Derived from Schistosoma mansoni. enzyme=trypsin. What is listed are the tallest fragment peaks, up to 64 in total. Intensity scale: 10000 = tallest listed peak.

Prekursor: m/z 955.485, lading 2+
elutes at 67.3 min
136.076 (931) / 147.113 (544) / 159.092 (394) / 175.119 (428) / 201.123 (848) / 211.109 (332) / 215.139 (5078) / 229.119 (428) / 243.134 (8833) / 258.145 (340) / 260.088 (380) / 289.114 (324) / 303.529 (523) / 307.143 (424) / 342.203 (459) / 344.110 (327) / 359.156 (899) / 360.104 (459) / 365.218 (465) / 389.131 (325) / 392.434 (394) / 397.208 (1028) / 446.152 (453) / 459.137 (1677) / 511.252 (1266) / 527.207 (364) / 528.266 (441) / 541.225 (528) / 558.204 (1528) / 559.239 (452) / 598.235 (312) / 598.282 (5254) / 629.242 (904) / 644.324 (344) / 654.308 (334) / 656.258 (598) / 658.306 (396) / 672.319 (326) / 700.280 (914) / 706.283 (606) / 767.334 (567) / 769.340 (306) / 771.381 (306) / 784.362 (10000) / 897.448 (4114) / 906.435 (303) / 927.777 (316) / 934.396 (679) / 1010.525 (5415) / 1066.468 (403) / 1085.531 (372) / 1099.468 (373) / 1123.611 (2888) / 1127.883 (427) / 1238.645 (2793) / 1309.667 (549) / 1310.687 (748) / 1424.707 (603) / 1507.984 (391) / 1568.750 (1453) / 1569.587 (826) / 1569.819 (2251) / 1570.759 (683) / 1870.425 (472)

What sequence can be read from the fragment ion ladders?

Precursor m/z = 955.485, charge = 2+, neutral mass = 1908.955 Da.

y ladder, read from the C-terminal end, beginning with water plus a proton (19.018):
y1 147.113: +128.095 = K
y3 397.208: +250.095 = tentatively S + Y, order unknown
y4 511.252: +114.044 = N
y5 598.282: +87.030 = S
y6 784.362: +186.080 = W
y7 897.448: +113.086 = L/I
y8 1010.525: +113.077 = L/I
y9 1123.611: +113.086 = L/I
y10 1238.645: +115.034 = D
y11 1309.667: +71.022 = A
y12 1424.707: +115.040 = D
y14 1568.750: +144.043 = tentatively G + S, order unknown
From the last y ion up to MH+: 341.21 = a gap, left open

b-ion ladder, read starting at the N-terminus, from a single proton (1.007):
b2 243.134: +242.127 = tentatively E + L/I, or K + N, order unknown
b3 342.203: +99.069 = V
b(n) 672.319: +330.116 = a gap, left open

Together the steps give [242.127 Da]V[144.043 Da]DADLLLWSN[250.095 Da]K, with each open stretch written as its mass. L = Leu or Ile.

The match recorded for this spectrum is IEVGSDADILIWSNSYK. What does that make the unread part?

IE weighs 242.127, for the gap of 242.127.
GS weighs 144.053, for the gap of 144.043.
SY weighs 250.095, for the gap of 250.095.
The whole peptide comes to 1908.947 Da, against 1908.955 measured.

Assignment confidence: 0.99
Peak annotations: 784.362 (y6), 243.134 (b2), 1010.525 (y8), 598.282 (y5), 215.139 (a2), 897.448 (y7), 1123.611 (y9), 1238.645 (y10), 1568.750 (y14), 511.252 (y4), 397.208 (y3), 136.076 (immonium Y), 359.156 (int VGSD), 201.123 (int EV-28), 1424.707 (y12), 767.334 (y6-17), 1309.667 (y11), 147.113 (y1), 342.203 (b3), 229.119 (int EV), 159.092 (immonium W), 260.088 (int GSD), 644.324 (a7), 654.308 (b7-18), 211.109 (int EV-18), 672.319 (b7), 389.131 (int SDAD), 289.114 (int SNS), 769.340 (b8-18)